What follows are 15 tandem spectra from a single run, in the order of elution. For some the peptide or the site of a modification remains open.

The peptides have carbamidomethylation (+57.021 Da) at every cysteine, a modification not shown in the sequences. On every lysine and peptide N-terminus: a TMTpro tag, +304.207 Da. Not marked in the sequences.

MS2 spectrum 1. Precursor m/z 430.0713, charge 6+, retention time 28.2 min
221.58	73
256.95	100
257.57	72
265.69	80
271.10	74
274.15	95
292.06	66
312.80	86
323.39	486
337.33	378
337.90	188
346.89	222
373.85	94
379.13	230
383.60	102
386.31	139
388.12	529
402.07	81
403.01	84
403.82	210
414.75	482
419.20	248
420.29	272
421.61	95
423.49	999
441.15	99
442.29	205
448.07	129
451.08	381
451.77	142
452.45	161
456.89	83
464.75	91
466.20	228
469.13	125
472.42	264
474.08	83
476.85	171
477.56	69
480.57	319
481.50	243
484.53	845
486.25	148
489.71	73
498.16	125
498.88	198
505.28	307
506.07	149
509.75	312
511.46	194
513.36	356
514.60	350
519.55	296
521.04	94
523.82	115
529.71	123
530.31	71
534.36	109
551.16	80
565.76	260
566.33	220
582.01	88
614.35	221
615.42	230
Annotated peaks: no assignments
What it could be: no reliable match

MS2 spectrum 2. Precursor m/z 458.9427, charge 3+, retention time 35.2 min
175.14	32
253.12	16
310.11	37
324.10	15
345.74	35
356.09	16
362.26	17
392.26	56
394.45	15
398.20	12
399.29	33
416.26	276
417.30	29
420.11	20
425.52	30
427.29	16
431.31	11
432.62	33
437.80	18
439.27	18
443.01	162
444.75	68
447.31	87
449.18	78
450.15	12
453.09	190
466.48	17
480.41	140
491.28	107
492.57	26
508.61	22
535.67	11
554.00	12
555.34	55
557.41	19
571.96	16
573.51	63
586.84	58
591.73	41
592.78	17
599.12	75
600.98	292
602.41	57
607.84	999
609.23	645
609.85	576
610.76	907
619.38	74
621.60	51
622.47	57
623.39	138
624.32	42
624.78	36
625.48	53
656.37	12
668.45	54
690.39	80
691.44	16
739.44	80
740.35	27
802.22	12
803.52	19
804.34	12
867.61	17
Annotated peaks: 175.14 = y1 | 416.26 = y4 | 443.01 = y8++ | 392.26 = b1 | 491.28 = b2 | 619.38 = b3 | 690.39 = b4 | 803.52 = b5 | 480.41 = b6++ | 600.98 = b9++ | 399.29 = y4-NH3 | 555.34 = y5-NH3 | 739.44 = y7-NH3 | 602.41 = b3-NH3 | 453.09 = prec-H2O+++ | 417.30 = y4 M+1 | 691.44 = b4 M+1 | 740.35 = y7-NH3 M+1 | 804.34 = b5 M+1
What it could be: {"SVQALRPGSR": "99%"}
Elemental formula: C52[13C]7H104N18[15N]2O17
Mass error: -0.1 ppm
Share of listed intensity explained: 28%
Taxon: Mus musculus

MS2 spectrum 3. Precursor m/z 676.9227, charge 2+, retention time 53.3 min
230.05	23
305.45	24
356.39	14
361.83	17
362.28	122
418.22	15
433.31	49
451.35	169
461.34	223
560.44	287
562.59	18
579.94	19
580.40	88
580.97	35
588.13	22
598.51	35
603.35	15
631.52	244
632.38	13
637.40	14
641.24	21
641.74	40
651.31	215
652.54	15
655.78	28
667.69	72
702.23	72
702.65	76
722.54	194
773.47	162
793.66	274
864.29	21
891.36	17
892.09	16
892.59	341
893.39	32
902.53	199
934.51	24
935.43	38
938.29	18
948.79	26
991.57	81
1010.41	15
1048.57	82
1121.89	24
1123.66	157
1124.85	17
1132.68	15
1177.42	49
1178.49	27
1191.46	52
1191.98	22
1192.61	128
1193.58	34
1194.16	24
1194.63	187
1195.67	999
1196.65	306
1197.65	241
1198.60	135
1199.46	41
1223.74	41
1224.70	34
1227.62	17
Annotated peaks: 451.35 = y1 | 580.40 = y2 | 651.31 = y3 | 722.54 = y4 | 793.66 = y5 | 892.59 = y6 | 991.57 = y7 | 362.28 = b1 | 461.34 = b2 | 560.44 = b3 | 631.52 = b4 | 702.65 = b5 | 773.47 = b6 | 902.53 = b7 | 632.38 = b4 M+1 | 893.39 = y6 M+1
What it could be: {"GVVAAAEK": "99%"}
Elemental formula: C48[13C]14H107N11[15N]4O17
Mass error: -0.9 ppm
Share of listed intensity explained: 45%

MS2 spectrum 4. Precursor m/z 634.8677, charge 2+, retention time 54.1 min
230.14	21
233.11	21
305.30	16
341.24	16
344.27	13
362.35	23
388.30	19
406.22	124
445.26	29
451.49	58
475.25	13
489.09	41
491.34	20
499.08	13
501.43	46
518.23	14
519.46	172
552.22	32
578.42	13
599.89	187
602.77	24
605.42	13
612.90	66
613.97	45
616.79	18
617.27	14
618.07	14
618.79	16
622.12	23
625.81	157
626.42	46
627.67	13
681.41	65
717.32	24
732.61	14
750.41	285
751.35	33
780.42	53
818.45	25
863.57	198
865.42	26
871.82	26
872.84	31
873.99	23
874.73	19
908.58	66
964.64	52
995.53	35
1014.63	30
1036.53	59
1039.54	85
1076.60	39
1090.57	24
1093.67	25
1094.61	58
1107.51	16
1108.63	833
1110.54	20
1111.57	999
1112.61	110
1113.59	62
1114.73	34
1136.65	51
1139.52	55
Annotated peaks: 863.57 = y7 | 406.22 = b1 | 681.41 = b3 | 780.42 = b4 | 908.58 = b5 | 995.53 = b6 | 1094.61 = b7 | 1076.60 = b7-H2O | 625.81 = prec-H2O++
What it could be: {"TFQVQSVR": "85%"}
Elemental formula: C50[13C]7H94N14[15N]2O16
Mass error: -0.1 ppm
Share of listed intensity explained: 17%
Taxon: Mus musculus

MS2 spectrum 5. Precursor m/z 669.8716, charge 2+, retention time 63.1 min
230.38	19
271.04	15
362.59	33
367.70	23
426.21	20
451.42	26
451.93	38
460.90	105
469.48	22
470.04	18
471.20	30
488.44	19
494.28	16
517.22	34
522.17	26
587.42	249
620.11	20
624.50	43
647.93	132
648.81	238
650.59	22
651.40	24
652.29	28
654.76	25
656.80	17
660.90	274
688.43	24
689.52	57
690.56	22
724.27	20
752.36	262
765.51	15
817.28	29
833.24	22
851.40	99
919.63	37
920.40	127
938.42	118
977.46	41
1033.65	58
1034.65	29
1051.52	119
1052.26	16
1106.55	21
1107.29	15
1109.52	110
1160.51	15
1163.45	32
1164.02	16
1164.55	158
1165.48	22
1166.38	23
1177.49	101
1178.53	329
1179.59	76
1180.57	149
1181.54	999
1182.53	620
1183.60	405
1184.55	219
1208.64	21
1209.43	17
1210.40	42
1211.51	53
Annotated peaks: 587.42 = y5 | 977.46 = y8 | 522.17 = b2 | 752.36 = b4 | 851.40 = b5 | 938.42 = b6 | 1051.52 = b7 | 1164.55 = b8 | 471.20 = y4-NH3 | 920.40 = b6-H2O | 1033.65 = b7-H2O | 494.28 = a2 | 660.90 = prec-H2O++ | 1034.65 = b7-H2O M+1 | 1165.48 = b8 M+1
What it could be: {"GCTEVSLLR": "98%"}
Elemental formula: C50[13C]7H100N14[15N]2O18S
Mass error: -0.8 ppm
Share of listed intensity explained: 27%
Taxon: Mus musculus

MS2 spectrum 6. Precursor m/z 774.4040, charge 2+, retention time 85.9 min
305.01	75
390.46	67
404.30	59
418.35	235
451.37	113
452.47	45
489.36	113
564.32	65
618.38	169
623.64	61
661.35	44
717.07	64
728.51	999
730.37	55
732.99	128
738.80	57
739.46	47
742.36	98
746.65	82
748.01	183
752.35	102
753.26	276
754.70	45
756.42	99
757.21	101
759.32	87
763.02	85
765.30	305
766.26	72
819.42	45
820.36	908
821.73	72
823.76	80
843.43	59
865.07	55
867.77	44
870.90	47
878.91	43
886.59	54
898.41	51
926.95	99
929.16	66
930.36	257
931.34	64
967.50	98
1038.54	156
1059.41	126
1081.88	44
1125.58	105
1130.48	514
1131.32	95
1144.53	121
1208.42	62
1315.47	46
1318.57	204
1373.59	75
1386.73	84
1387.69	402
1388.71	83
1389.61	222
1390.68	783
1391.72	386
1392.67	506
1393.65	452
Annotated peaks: 728.51 = y6 | 843.43 = y7 | 930.36 = y8 | 1059.41 = y9 | 1130.48 = y10 | 418.35 = b1 | 489.36 = b2 | 618.38 = b3 | 820.36 = b5 | 967.50 = b6 | 1038.54 = b7 | 1125.58 = b8 | 1373.59 = b10 | 564.32 = y5-NH3 | 765.30 = prec-H2O++ | 931.34 = y8 M+1 | 1131.32 = y10 M+1
What it could be: {"LAESDFASTFR": "99%"}
Elemental formula: C63[13C]7H107N15[15N]2O22
Mass error: -1.1 ppm
Share of listed intensity explained: 42%
Taxon: Mus musculus

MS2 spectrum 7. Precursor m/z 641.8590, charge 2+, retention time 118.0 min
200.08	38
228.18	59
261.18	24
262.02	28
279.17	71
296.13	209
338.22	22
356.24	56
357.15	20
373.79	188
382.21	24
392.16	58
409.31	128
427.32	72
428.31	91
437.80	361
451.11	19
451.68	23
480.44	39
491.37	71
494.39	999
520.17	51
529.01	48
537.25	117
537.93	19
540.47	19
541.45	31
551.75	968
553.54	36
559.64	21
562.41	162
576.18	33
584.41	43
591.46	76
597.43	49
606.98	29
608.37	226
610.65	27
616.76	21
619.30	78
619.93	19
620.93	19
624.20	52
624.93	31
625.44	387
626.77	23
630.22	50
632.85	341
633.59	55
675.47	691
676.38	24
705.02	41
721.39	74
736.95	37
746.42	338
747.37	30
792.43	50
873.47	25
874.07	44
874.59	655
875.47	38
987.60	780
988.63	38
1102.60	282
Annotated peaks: 296.13 = y2 | 409.31 = y3 | 537.25 = y4 | 608.37 = y5 | 721.39 = y6 | 792.43 = y7 | 491.37 = b1 | 562.41 = b2 | 675.47 = b3 | 746.42 = b4 | 874.59 = b5 | 987.60 = b6 | 279.17 = y2-NH3 | 392.16 = y3-NH3 | 632.85 = prec-H2O++ | 676.38 = b3 M+1 | 747.37 = b4 M+1 | 875.47 = b5 M+1 | 988.63 = b6 M+1
What it could be: {"WAIAQLNY": "99%"}
Elemental formula: C55[13C]7H92N12[15N]2O15
Mass error: -0.6 ppm
Share of listed intensity explained: 47%
Taxon: Mus musculus

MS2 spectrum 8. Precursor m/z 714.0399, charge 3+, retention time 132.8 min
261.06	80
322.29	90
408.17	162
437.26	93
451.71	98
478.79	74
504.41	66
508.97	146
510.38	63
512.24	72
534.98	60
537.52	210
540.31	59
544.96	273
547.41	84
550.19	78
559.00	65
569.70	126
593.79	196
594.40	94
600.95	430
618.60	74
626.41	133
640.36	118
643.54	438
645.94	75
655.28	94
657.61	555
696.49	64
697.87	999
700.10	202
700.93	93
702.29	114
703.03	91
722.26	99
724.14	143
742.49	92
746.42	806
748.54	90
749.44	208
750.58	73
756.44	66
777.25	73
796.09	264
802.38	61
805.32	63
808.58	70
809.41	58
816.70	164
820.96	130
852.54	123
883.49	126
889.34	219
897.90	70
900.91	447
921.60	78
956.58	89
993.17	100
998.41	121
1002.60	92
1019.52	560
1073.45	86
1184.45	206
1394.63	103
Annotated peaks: 322.29 = y2 | 437.26 = y3 | 550.19 = y4 | 883.49 = y6 | 998.41 = y7 | 1184.45 = y9 | 1394.63 = y11 | 697.87 = y11++ | 547.41 = b2 | 618.60 = b3 | 746.42 = b4 | 956.58 = b6 | 478.79 = b6++ | 722.26 = b10++ | 796.09 = b11++ | 852.54 = b12++ | 640.36 = y10-H2O++ | 900.91 = b13-H2O++
What it could be: {"LEAQPIGEDWFLDFR": "99%"}
Elemental formula: C94[13C]7H147N21[15N]2O28
Mass error: +0.8 ppm
Share of listed intensity explained: 38%
Taxon: Mus musculus

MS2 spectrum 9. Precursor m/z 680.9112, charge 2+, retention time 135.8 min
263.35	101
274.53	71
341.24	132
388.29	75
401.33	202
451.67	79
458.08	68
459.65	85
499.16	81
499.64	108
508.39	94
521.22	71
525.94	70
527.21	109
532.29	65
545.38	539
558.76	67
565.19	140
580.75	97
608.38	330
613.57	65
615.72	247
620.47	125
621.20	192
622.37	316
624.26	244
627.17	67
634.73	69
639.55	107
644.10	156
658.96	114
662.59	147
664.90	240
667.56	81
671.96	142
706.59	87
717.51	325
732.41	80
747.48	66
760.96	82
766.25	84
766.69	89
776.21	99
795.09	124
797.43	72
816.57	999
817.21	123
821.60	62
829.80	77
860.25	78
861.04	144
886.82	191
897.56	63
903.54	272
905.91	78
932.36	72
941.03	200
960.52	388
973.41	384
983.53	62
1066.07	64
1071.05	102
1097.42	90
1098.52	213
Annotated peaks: 401.33 = y3 | 458.08 = y4 | 545.38 = y5 | 717.51 = b4 | 816.57 = b5 | 903.54 = b6 | 960.52 = b7 | 527.21 = y5-H2O | 671.96 = prec-H2O++
What it could be: {"SLIVVSGPWV": "65%"}

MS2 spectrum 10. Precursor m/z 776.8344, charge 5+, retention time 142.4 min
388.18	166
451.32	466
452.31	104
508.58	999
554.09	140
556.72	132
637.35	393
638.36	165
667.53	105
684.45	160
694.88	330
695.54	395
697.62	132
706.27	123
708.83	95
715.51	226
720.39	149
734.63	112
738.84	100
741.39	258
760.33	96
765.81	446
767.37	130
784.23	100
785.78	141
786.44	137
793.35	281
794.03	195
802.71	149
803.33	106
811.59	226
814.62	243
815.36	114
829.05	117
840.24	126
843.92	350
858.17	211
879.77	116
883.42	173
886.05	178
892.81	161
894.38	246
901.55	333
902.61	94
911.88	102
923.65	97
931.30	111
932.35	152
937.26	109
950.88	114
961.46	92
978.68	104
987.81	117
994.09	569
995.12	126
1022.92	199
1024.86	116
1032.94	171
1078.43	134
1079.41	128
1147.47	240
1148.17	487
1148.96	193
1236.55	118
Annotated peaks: 451.32 = y1 | 508.58 = y2 | 637.35 = y3 | 961.46 = y19+++ | 715.51 = b4 | 814.62 = b5 | 901.55 = b6 | 1147.47 = y7 or b15++ | 452.31 = y1 M+1 | 638.36 = y3 M+1 | 902.61 = b6 M+1
What it could be: {"LPAEVSPINYSLCLKPDLLDFTFEGK selected as M+1": "80%", "LPAEVSPIN[+0.9840]YSLCLKPDLLDFTFEGK": "5%"}
Either deamidation, or the instrument picked a heavier isotope.
Taxon: Mus musculus

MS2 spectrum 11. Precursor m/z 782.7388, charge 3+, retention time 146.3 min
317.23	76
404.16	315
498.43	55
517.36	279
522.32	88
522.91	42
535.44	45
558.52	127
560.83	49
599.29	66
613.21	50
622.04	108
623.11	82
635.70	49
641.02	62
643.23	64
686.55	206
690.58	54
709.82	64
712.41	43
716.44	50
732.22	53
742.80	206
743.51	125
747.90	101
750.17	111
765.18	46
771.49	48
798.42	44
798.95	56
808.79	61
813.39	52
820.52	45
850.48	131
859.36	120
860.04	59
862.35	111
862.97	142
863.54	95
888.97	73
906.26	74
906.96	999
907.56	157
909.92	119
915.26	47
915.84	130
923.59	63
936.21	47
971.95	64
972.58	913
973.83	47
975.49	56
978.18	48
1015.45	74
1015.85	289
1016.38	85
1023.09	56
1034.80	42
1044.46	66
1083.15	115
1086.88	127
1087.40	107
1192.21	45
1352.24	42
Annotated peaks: 317.23 = y3 | 404.16 = y4 | 517.36 = y5 | 862.35 = y8 | 975.49 = y9 | 599.29 = b2 | 522.32 = b6++ | 742.80 = b10++ | 859.36 = b12++ | 915.84 = b13++ | 1015.85 = b15++ | 1086.88 = b17++ | 686.55 = b9++ or b3
What it could be: {"MYSVEEAEQLMTLISAAR": "90%"}
Elemental formula: C95[13C]7H169N23[15N]2O33S2
Mass error: +0.6 ppm
Share of listed intensity explained: 28%
Taxon: Mus musculus

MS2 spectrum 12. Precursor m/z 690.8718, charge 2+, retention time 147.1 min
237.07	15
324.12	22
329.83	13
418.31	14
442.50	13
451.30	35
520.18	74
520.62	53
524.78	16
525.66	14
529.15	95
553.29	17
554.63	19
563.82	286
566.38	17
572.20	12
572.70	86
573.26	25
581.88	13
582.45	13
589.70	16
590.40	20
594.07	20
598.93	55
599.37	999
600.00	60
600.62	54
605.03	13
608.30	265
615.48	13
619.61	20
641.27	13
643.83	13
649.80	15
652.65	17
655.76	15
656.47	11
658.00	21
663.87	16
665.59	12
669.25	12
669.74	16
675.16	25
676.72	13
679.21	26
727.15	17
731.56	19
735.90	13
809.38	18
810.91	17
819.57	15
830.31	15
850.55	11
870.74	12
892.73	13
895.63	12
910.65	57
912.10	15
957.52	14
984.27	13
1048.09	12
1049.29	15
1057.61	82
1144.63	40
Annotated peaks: 324.12 = y3 | 910.65 = b5 | 1057.61 = b6 | 1144.63 = b7
What it could be: {"LLYDTFSAF": "85%"}
Elemental formula: C61[13C]7H98N10[15N]2O18
Mass error: -0.5 ppm
Share of listed intensity explained: 7%
Taxon: Mus musculus

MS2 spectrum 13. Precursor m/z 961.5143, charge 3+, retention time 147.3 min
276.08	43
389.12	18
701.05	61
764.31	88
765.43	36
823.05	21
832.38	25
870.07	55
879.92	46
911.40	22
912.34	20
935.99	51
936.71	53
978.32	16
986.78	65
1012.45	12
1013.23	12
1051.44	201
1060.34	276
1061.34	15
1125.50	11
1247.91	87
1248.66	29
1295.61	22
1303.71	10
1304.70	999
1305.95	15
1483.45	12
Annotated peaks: 276.08 = y2 | 389.12 = y3 | 764.31 = y6 | 911.40 = y7 | 1012.45 = y8 | 1125.50 = y9 | 701.05 = b7++ | 823.05 = b9++ | 879.92 = b10++ | 935.99 = b11++ | 986.78 = b12++ | 1060.34 = b13++ | 1247.91 = b16++ | 1304.70 = b17++ | 1051.44 = b13-H2O++ or b13-NH3++ | 765.43 = y6 M+1
What it could be: {"KLGDNTYPFLLTFPDYLPC": "90%"}
Elemental formula: C124[13C]14H206N24[15N]4O36S
Mass error: -0.4 ppm
Share of listed intensity explained: 88%
Taxon: Mus musculus

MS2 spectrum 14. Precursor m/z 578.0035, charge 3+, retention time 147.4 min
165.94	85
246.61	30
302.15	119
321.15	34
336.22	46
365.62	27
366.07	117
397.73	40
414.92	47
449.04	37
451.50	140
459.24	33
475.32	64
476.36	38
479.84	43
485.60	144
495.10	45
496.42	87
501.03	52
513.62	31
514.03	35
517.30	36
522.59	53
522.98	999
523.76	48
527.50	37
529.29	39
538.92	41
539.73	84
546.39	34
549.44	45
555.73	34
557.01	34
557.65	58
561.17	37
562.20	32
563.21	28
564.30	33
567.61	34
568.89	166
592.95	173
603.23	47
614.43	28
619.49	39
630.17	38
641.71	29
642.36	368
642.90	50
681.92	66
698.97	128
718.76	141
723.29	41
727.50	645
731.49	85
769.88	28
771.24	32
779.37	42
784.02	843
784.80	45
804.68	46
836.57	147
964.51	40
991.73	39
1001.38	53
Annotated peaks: 165.94 = y1 | 336.22 = y3 | 1001.38 = y10 | 475.32 = b2 | 603.23 = b3 | 302.15 = b3++ | 731.49 = b4 | 592.95 = b9++ | 642.36 = b10++ | 698.97 = b11++ | 727.50 = b12++ | 784.02 = b13++ | 718.76 = b12-H2O++ or b12-NH3++
What it could be: {"AVQQPDGLAVLGIF": "90%"}
Elemental formula: C74[13C]7H131N17[15N]2O22
Mass error: -0.3 ppm
Share of listed intensity explained: 44%
Taxon: Mus musculus

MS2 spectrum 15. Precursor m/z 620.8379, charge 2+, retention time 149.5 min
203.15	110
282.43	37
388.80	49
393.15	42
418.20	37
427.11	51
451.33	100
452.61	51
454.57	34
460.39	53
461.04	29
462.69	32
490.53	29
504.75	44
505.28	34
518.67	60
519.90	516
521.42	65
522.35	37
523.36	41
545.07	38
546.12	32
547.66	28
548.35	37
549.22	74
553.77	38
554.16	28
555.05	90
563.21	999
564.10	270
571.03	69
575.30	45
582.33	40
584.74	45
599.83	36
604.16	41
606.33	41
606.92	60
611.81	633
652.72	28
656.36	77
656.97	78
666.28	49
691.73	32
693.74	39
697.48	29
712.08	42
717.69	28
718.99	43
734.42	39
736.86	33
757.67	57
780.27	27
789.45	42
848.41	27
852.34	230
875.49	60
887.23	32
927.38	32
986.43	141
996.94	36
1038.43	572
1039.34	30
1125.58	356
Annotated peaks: 203.15 = y2 | 666.28 = b3 | 852.34 = b4 | 1038.43 = b5 | 1125.58 = b6 | 611.81 = prec-H2O++ | 1039.34 = b5 M+1
What it could be: {"FTLWWSP": "99%"}
Elemental formula: C57[13C]7H86N10[15N]2O13
Mass error: -0.0 ppm
Share of listed intensity explained: 32%
Taxon: Mus musculus

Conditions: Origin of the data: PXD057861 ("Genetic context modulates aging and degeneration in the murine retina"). Source species: Mus musculus. Conditions of this sample: material: retina; mixed conditions: nine mouse strains at 4, 12 and 18 months, both sexes, plus pooled carrier channel. The digesting enzyme was trypsin. Fragmentation by CID; spectra measured on Orbitrap Eclipse. Low-resolution MS/MS; allow 0.5 m/z on fragment masses.